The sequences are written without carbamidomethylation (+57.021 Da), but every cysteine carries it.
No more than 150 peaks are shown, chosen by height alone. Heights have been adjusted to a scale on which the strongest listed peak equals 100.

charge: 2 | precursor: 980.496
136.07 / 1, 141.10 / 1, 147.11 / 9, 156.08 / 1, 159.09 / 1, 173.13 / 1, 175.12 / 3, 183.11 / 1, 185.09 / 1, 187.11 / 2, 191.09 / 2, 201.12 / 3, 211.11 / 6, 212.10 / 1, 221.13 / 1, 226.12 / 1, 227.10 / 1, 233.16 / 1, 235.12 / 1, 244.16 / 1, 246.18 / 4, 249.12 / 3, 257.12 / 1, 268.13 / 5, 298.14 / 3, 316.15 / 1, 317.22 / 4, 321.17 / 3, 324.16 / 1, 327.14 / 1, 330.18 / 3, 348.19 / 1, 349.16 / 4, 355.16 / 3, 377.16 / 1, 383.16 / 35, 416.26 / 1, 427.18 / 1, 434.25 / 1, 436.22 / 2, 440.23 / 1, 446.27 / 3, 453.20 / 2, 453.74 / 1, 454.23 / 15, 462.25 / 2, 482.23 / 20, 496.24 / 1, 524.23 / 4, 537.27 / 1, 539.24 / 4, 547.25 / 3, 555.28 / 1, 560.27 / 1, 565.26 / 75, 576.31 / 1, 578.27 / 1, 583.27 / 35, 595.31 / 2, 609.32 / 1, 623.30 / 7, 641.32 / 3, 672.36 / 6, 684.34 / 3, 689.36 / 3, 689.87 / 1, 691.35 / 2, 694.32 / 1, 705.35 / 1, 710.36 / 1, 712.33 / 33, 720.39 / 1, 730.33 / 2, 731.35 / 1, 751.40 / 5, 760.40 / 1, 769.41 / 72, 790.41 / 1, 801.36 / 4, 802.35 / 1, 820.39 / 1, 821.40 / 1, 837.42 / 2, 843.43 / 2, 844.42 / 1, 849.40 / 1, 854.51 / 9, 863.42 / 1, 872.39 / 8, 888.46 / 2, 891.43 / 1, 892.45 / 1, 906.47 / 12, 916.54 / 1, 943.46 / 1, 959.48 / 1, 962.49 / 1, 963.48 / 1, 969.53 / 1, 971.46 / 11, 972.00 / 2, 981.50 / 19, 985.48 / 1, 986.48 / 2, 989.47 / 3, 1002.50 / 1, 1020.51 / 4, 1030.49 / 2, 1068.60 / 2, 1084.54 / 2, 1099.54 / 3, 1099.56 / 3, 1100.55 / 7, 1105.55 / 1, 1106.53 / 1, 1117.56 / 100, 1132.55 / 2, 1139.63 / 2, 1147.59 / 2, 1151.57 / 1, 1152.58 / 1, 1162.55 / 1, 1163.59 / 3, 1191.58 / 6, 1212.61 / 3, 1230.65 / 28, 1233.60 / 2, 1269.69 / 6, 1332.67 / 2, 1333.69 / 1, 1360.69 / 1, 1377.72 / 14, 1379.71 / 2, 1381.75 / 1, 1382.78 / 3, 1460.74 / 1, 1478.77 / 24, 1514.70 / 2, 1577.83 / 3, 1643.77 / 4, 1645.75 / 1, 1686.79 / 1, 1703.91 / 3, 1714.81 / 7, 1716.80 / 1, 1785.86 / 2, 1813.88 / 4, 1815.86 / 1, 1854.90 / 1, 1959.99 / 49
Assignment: IN[Ammonia-loss]GDVTFLPNHPPEEAVK
Posterior probability: 75%
Runners-up: another sequence or form - 25%
Measured neutral mass: 1958.977 Da
What each peak is:
* 147.11 = y_1
* 173.13 = int VT-CO
* 183.11 = a_2
* 201.12 = int VT
* 211.11 = b_2
* 212.10 = int PN
* 221.13 = int TF-CO
* 227.10 = int PE
* 235.12 = int HP
* 246.18 = y_2
* 249.12 = int TF
* 268.13 = b_3
* 298.14 = int DVT-H2O
* 316.15 = int DVT
* 317.22 = y_3
* 324.16 = int PPE
* 330.18 = int VTF-H2O
* 348.19 = int VTF
* 349.16 = int PNH
* 355.16 = a_4
* 383.16 = b_4
* 427.18 = int PEEA
* 446.27 = y_4
* 453.20 = int PPEE
* 454.23 = a_5
* 462.25 = int LPNH
* 482.23 = b_5
* 524.23 = int PPEEA
* 555.28 = a_6
* 565.26 = b_6-H2O
* 583.27 = b_6
* 623.30 = int PPEEAV
* 672.36 = y_6
* 684.34 = b_13-H2O 2+
* 689.36 = y_12 2+
* 712.33 = b_7-H2O
* 751.40 = y_7-H2O
* 769.41 = y_7
* 843.43 = b_8
* 849.40 = b_16-NH3 2+
* 888.46 = y_8-H2O
* 906.47 = y_8
* 1002.50 = y_9-H2O
* 1020.51 = y_9
* 1099.56 = y_10-H2O
* 1117.56 = y_10
* 1163.59 = a_11
* 1191.58 = b_11
* 1230.65 = y_11
* 1360.69 = y_12-NH3
* 1377.72 = y_12
* 1460.74 = y_13-H2O
* 1478.77 = y_13
* 1577.83 = y_14
* 1643.77 = b_15
* 1714.81 = b_16
* 1813.88 = b_17
* 1959.99 = precursor

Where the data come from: The sample originates from Streptomyces rimosus subsp. rimosus. Conditions of this sample: material: cells. Protease: trypsin. Data acquired on Q Exactive HF. Fragment peaks have been charge-reduced to 1+ wherever their charge could be determined.